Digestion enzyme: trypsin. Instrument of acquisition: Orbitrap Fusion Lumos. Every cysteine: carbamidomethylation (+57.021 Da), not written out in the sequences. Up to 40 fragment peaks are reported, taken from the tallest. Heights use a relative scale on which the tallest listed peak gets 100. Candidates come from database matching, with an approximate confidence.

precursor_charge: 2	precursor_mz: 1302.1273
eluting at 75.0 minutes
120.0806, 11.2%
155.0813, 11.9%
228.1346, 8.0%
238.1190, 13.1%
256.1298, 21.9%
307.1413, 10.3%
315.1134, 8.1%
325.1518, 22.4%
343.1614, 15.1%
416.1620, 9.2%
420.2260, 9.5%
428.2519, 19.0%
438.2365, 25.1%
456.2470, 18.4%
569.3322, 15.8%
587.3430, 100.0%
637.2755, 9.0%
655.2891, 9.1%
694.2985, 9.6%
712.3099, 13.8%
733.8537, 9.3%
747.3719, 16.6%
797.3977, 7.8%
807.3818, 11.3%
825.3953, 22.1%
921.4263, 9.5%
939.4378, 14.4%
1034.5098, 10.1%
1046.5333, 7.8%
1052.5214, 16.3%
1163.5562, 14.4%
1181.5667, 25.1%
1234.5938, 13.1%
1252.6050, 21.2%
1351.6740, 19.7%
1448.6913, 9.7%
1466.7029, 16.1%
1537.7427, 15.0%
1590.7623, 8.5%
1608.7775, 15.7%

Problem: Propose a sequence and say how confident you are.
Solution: EFGSPHGINLEAVDAAFTCPGTSLL
Confidence: 0.99

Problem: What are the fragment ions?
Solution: 587.3430 -> y6; 747.3719 -> y7; 655.2891 -> b6; 712.3099 -> b7; 825.3953 -> b8; 939.4378 -> b9; 1052.5214 -> b10; 1181.5667 -> b11; 1252.6050 -> b12; 1351.6740 -> b13; 1466.7029 -> b14; 733.8537 -> b14^2+; 1537.7427 -> b15; 1608.7775 -> b16; 569.3322 -> y6-H2O; 637.2755 -> b6-H2O; 694.2985 -> b7-H2O; 807.3818 -> b8-H2O; 921.4263 -> b9-H2O; 1034.5098 -> b10-H2O; 1163.5562 -> b11-H2O; 1234.5938 -> b12-H2O; 1448.6913 -> b14-H2O; 1590.7623 -> b16-H2O; 797.3977 -> a8; 155.0813 -> internal PG; 228.1346 -> internal IN; 238.1190 -> internal PGT-H2O; 256.1298 -> internal PGT; 315.1134 -> internal CPG; 343.1614 -> internal PGTS; 416.1620 -> internal TCPG; 456.2470 -> internal PGTSL; 120.0806 -> imm(F)

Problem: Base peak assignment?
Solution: Ion: y6. m/z: 587.3430. Corresponds to the last 6 residues (PGTSLL), charge 1+.

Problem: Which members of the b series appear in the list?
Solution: b6, b7, b8, b9, b10, b11, b12, b13, b14, b15 and b16.

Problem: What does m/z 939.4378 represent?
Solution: m/z 939.4378 corresponds to b9, i.e. the first 9 residues (EFGSPHGIN), charge 1+.